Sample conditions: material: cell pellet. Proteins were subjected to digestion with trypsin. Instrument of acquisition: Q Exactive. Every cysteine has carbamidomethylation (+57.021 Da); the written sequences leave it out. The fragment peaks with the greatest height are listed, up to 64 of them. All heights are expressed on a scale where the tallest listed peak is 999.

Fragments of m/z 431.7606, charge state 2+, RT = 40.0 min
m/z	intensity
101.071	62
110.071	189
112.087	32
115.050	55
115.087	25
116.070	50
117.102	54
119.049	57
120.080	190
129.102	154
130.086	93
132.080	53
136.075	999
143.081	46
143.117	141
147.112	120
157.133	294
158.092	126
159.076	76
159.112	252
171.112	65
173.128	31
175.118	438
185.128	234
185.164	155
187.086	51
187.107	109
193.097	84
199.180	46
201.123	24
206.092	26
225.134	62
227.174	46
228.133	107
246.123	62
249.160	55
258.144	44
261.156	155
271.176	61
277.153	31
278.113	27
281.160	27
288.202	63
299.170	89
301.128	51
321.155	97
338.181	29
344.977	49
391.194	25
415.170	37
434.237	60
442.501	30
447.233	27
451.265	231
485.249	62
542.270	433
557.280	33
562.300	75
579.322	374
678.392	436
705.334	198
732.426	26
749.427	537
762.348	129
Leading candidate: IAVQYIR
Estimated confidence: 0.99
Next best: none
Modified residues: none
Monoisotopic mass: 861.5072 Da
Bond coverage: 6 of 6
From protein: Flagellar biosynthesis protein FlhF (HMPREF9195_01576, A0AA87TEK9)
Position in protein: 247-253
Assignments:
101.071	62	immonium Q
110.071	189	none
112.087	32	immonium R-NH3
115.050	55	none
115.087	25	none
116.070	50	none
117.102	54	none
119.049	57	none
120.080	190	none
129.102	154	none
130.086	93	none
132.080	53	none
136.075	999	immonium Y
143.081	46	none
143.117	141	AV-CO internal
147.112	120	none
157.133	294	a2+
158.092	126	y1-NH3+
159.076	76	none
159.112	252	none
171.112	65	AV internal
173.128	31	none
175.118	438	y1+
185.128	234	b2+
185.164	155	none
187.086	51	none
187.107	109	none
193.097	84	none
199.180	46	none
201.123	24	none
206.092	26	none
225.134	62	none
227.174	46	none
228.133	107	VQ internal
246.123	62	none
249.160	55	YI-CO internal
258.144	44	none
261.156	155	none
271.176	61	y2-NH3+
277.153	31	YI internal
278.113	27	none
281.160	27	none
288.202	63	y2+
299.170	89	AVQ internal
301.128	51	none
321.155	97	none
338.181	29	none
344.977	49	none
391.194	25	VQY internal
415.170	37	none
434.237	60	y3-NH3+
442.501	30	none
447.233	27	none
451.265	231	y3+
485.249	62	none
542.270	433	none
557.280	33	none
562.300	75	y4-NH3+
579.322	374	y4+
678.392	436	y5+
705.334	198	none
732.426	26	none
749.427	537	y6+
762.348	129	none